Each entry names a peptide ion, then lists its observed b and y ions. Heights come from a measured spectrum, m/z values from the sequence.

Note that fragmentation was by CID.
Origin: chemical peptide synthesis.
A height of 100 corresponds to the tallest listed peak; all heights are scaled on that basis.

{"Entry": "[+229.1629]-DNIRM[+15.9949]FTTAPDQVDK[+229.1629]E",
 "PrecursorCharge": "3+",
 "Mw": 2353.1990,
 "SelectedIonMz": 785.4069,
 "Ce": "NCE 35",
 "peaks": [[505.3183, 100.0, "y2"], [530.2796, 20.0, "y7++"], [616.3220, 20.0, "y9++"], [620.3453, 40.0, "y3"], [648.3344, 40.0, "b9++"], [754.3743, 80.0, "b11++"], [818.4036, 20.0, "b12++"], [847.4723, 100.0, "y5"], [925.4512, 80.0, "b14++"], [1059.5520, 60.0, "y7"]]}

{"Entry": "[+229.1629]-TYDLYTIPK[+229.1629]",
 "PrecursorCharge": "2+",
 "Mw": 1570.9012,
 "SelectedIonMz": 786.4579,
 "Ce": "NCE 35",
 "peaks": [[331.2179, 4.0, "b1"], [376.2757, 10.0, "y1"], [473.3285, 100.0, "y2"], [494.2812, 5.0, "b2"], [586.4125, 10.0, "y3"], [609.3082, 63.0, "b3"], [687.4603, 15.0, "y4"], [722.3922, 25.0, "b4"], [850.5236, 15.0, "y5"], [885.4556, 22.0, "b5"], [963.6076, 35.0, "y6"], [986.5032, 22.0, "b6"], [1078.6345, 5.0, "y7"], [1099.5873, 25.0, "b7"], [1196.6400, 1.0, "b8"], [1241.6979, 5.0, "y8"]]}

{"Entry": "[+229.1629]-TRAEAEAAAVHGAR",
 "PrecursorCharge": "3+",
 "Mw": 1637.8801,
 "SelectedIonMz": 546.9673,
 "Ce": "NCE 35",
 "peaks": [[175.1190, 13.9, "y1"], [220.6219, 5.6, "y4++"], [244.1631, 5.6, "b2++"], [246.1561, 2.8, "y2"], [279.6817, 8.3, "b3++"], [303.1775, 19.4, "y3"], [305.6746, 5.6, "y6++"], [331.2179, 5.6, "b1"], [341.1932, 2.8, "y7++"], [344.2030, 38.9, "b4++"], [376.7117, 100.0, "y8++"], [379.7216, 2.8, "b5++"], [440.2365, 33.3, "y4"], [441.2330, 13.9, "y9++"], [444.2429, 55.6, "b6++"], [476.7516, 5.6, "y10++"], [479.7614, 47.2, "b7++"], [487.3190, 13.9, "b2"], [515.2800, 86.1, "b8++"], [539.3049, 36.1, "y5"], [550.7985, 22.2, "b9++"], [558.3561, 2.8, "b3"], [576.7914, 5.6, "y12++"], [600.3327, 44.4, "b10++"], [610.3420, 33.3, "y6"], [654.8420, 8.3, "y13++"], [668.8622, 22.2, "b11++"], [681.3791, 33.3, "y7"], [687.3987, 5.6, "b4"], [697.3729, 33.3, "b12++"], [732.8915, 36.1, "b13++"], [752.4162, 30.6, "y8"], [881.4588, 5.6, "y9"], [887.4784, 2.8, "b6"], [952.4959, 2.8, "y10"], [1100.5897, 5.6, "b9"], [1152.5756, 5.6, "y12"], [1199.6582, 5.6, "b10"]]}

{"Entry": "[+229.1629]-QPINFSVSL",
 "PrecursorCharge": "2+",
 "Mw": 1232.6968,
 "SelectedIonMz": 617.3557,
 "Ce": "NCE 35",
 "peaks": [[219.1339, 13.4, "y2"], [318.2024, 1.2, "y3"], [358.2288, 3.7, "b1"], [405.2344, 3.7, "y4"], [552.3028, 100.0, "y5"], [568.3656, 6.1, "b3"], [666.3457, 3.7, "y6"], [682.4086, 4.9, "b4"], [829.4769, 8.5, "b5"], [876.4825, 3.7, "y8"], [916.5090, 7.3, "b6"], [1015.5774, 39.0, "b7"]]}

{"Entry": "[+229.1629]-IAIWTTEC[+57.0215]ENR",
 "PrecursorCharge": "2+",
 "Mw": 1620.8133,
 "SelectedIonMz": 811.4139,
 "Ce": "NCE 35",
 "peaks": [[289.1619, 16.2, "y2"], [343.2543, 62.2, "b1"], [404.6663, 2.7, "y6++"], [414.2914, 72.9, "b2"], [418.2045, 5.4, "y3"], [527.3754, 72.9, "b3"], [578.2351, 51.4, "y4"], [604.7719, 56.7, "y9++"], [707.2777, 21.6, "y5"], [713.4548, 43.2, "b4"], [814.5024, 2.7, "b5"], [909.3730, 35.1, "y7"], [915.5501, 10.8, "b6"], [1044.5928, 35.1, "b7"], [1095.4524, 100.0, "y8"], [1204.6234, 5.4, "b8"], [1208.5365, 78.4, "y9"], [1279.5736, 94.6, "y10"], [1333.6660, 27.0, "b9"], [1447.7089, 13.5, "b10"]]}

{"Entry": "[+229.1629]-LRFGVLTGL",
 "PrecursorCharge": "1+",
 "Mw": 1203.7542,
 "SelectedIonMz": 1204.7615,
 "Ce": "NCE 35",
 "peaks": [[343.2543, 3.0, "b1"], [403.2551, 5.0, "y4"], [499.3554, 10.0, "b2"], [646.4238, 10.0, "b3"], [703.4453, 4.0, "b4"], [802.5137, 14.0, "b5"], [862.5145, 30.0, "y8"], [915.5977, 21.0, "b6"], [1016.6454, 23.0, "b7"], [1073.6669, 100.0, "b8"]]}

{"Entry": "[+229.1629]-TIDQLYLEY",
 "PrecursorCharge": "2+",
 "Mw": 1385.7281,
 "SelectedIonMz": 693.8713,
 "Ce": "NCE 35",
 "peaks": [[311.1237, 17.4, "y2"], [424.2078, 21.7, "y3"], [444.3019, 8.7, "b2"], [559.3289, 8.7, "b3"], [587.2712, 13.0, "y4"], [687.3875, 4.3, "b4"], [800.4716, 52.2, "b5"], [963.5349, 100.0, "b6"], [1076.6189, 60.9, "b7"], [1205.6615, 8.7, "b8"]]}

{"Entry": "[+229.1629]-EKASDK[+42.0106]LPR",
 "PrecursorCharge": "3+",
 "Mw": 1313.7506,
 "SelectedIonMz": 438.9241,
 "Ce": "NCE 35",
 "peaks": [[175.1190, 8.0, "y1"], [193.1315, 1.0, "y3++"], [244.1575, 2.0, "b2++"], [272.1717, 100.0, "y2"], [278.1843, 22.0, "y4++"], [279.6761, 6.0, "b3++"], [323.1921, 18.0, "b4++"], [335.6978, 30.0, "y5++"], [359.2128, 2.0, "b1"], [379.2138, 43.0, "y6++"], [380.7056, 17.0, "b5++"], [385.2558, 62.0, "y3"], [414.7323, 31.0, "y7++"], [465.7583, 15.0, "b6++"], [478.7798, 2.0, "y8++"], [487.3078, 37.0, "b2"], [522.3004, 16.0, "b7++"], [555.3613, 36.0, "y4"], [558.3448, 28.0, "b3"], [570.8267, 3.0, "b8++"], [645.3769, 6.0, "b4"], [670.3882, 40.0, "y5"], [757.4203, 16.0, "y6"], [760.4039, 17.0, "b5"], [828.4574, 2.0, "y7"]]}